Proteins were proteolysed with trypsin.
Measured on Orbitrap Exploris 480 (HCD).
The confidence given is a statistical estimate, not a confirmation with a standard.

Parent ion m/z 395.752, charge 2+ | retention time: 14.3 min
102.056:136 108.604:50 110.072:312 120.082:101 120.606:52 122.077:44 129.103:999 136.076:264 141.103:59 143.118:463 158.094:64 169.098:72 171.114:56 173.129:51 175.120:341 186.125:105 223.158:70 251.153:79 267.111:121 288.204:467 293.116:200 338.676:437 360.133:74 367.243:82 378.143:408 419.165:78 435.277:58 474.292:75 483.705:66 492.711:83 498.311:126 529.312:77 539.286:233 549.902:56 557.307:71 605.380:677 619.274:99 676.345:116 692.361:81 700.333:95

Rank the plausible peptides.
GKGLLFR
Probability correct: 95%
Also possible: none

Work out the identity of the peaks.
120.082 [F immonium]; 158.094 [y1-NH3]; 169.098 [b2-NH3]; 175.120 [y1]; 186.125 [b2]; 367.243 [y6^2+]; 435.277 [y3]; 605.380 [y5]

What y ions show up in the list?
y1, y3, y5 and y6.

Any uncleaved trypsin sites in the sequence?
The sequence shows 1: after K2.